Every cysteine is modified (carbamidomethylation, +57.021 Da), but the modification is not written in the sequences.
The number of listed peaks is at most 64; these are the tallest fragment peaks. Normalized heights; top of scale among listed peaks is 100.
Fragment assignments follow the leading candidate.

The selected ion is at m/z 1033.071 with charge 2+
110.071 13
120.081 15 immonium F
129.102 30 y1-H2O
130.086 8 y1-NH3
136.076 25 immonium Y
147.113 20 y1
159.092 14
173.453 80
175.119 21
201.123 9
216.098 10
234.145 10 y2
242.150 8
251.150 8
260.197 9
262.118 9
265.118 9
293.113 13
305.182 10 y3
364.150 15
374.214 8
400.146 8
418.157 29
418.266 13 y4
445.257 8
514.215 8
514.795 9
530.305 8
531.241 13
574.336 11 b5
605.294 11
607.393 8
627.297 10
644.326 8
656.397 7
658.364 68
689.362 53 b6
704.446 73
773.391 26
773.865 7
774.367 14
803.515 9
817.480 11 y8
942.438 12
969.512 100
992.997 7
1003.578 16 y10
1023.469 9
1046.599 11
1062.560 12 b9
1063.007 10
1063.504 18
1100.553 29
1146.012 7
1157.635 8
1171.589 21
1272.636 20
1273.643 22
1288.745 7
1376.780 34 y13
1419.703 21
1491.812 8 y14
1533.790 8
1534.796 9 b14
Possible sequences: {"KINFADPYISVGQTILASK": 0.99}
Chemical formula: C95H153N23O28 | Theoretical neutral mass: 2064.1255 Da | Matched intensity: 25% | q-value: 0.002 | From protein: Glutamine-binding periplasmic protein (SMUL_0182, A0AA86AJM3) | Organism: Sulfurospirillum multivorans | Specificity: one end was not made by the enzyme | Order taken from the database: K1-A5, P7-I9, S10-V11, G12-T14

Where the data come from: The study's record names Sulfurospirillum multivorans and Sulfurospirillum cavolei NBRC 109482. Proteomics of Sulfurospirillum multivorans and Sulfurospirillum cavolei to study fermentative hydrogen production. Cells were grown on pyruvate alone (fermentation) or pyruvate with fumarate as electron acceptor (respiration), and their proteomes were compared to identify the hydrogenase and enzymes involved in fermentation. Sample details: material: cells; extract: crude extract, short SDS gel cleanup. Peptides were produced with trypsin as the protease. Instrument = Orbitrap Fusion; fragmentation = HCD.